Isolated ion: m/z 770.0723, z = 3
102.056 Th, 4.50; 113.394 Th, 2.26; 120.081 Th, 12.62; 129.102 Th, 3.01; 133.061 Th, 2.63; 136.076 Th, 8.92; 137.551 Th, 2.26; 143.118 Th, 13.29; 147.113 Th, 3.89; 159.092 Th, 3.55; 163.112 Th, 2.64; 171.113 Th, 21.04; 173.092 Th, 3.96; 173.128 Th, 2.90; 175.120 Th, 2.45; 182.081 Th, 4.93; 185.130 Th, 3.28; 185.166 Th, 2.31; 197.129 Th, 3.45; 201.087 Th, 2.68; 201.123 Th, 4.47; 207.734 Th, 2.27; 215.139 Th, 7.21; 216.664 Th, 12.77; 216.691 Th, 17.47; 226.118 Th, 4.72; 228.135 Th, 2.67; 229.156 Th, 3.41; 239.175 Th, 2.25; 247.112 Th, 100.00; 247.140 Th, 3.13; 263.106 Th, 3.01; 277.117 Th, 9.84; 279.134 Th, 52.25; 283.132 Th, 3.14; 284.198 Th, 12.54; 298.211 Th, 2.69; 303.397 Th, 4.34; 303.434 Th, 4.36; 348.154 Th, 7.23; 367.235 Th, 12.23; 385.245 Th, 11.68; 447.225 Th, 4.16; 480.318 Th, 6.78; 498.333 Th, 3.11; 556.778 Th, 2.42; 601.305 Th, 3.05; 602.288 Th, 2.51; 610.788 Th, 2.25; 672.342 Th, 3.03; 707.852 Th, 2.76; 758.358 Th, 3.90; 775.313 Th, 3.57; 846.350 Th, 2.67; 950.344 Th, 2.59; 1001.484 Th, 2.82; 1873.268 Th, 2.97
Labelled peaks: 102.056 = immonium E | 136.076 = immonium Y | 143.118 = a2+ | 171.113 = b2+ | 182.081 = y1+ | 283.132 = y2+ | 284.198 = b3+ | 367.235 = b4-H2O+ | 385.245 = b4+ | 480.318 = b5-H2O+ | 498.333 = b5+
Putative peptide: AVLTIDETGTEAAAATVLQVATY
Probability correct: 90%
Mods: none
Chemical formula: C101H166N24O37
Precursor error: +4.5 ppm
Explained intensity: 23%
Backbone bonds with an ion: 6 of 22
From protein: Alpha-1-antitrypsin 1-4 (Serpina1d, Q00897)
Termini: one end was not made by the enzyme

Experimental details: Species in the dataset: Homo sapiens and Mus musculus. Protein digestion was performed with trypsin. Fragmentation mode: HCD.